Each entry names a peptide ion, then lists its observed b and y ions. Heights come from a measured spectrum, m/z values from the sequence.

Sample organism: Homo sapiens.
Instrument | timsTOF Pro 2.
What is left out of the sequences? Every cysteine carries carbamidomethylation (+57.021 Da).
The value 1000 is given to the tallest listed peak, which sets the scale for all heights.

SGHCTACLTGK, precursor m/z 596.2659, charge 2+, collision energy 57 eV
204.134[761] [y2]
282.120[367] [b3]
305.182[1000] [y3]
442.150[289] [b4]
543.198[289] [b5]
578.297[172] [y5]
614.235[178] [b6]
649.334[206] [y6]
750.381[267] [y7]
774.266[139] [b7]
910.412[139] [y8]
988.398[294] [b9]
1047.471[328] [y9]

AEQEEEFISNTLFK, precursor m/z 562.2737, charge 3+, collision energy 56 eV
201.087[629] [b2]
294.181[312] [y2]
329.146[363] [b3]
407.265[1000] [y3]
458.188[194] [b4]
508.313[186] [y4]
587.231[380] [b5]
622.356[211] [y5]
709.388[456] [y6]
716.273[194] [b6]
822.472[181] [y7]
863.342[110] [b7]
969.540[101] [y8]
1098.583[93] [y9]

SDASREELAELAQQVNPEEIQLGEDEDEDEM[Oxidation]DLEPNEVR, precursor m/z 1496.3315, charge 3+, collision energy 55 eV
403.230[289] [y3]
486.243[96] [y8^2+]
517.273[529] [y4]
614.326[1000] [y5]
636.807[385] [b12^2+]
743.368[394] [y6]
764.866[481] [b14^2+]
775.322[798] [b7]
856.452[664] [y7]
888.406[250] [b8]
959.443[481] [b9]
1088.485[529] [b10]
1118.515[808] [y9]
1201.570[519] [b11]
1272.607[510] [b12]
1362.584[308] [y11]
1373.580[596] [y23^2+]
1400.665[500] [b13]
1606.654[202] [y13]
1627.792[87] [b15]
1735.696[577] [y14]
1741.835[240] [b16]
1979.766[231] [y16]

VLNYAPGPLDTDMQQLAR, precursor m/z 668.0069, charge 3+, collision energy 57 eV
175.119[144] [y1]
213.160[171] [b2]
246.156[115] [y2]
327.203[564] [b3]
359.240[329] [y3]
487.299[543] [y4]
490.266[313] [b4]
561.303[385] [b5]
595.795[120] [y10^2+]
615.357[1000] [y5]
644.322[342] [y11^2+]
672.832[388] [y12^2+]
715.377[201] [b7]
721.359[307] [y13^2+]
746.398[898] [y6]
756.877[227] [y14^2+]
812.430[142] [b8]
838.409[102] [y15^2+]
861.425[538] [y7]
962.472[281] [y8]
1077.499[382] [y9]
1141.589[86] [b11]
1190.583[300] [y10]
1256.616[94] [b12]
1287.636[120] [y11]
1344.658[195] [y12]
1441.710[99] [y13]

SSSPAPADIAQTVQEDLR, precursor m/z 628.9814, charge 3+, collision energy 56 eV
175.119[183] [y1]
288.203[1000] [y2]
359.156[185] [b4]
403.230[292] [y3]
430.193[91] [b5]
527.246[86] [b6]
532.273[132] [y4]
598.283[113] [b7]
660.331[643] [y5]
713.310[97] [b8]
728.376[236] [y13^2+]
759.400[477] [y6]
826.394[82] [b9]
860.447[503] [y7]
897.431[249] [b10]
988.506[225] [y8]
1025.490[97] [b11]
1059.543[174] [y9]
1126.537[51] [b12]
1172.627[68] [y10]
1287.654[108] [y11]
1358.691[95] [y12]
1455.744[62] [y13]
1526.781[22] [y14]
1623.834[68] [y15]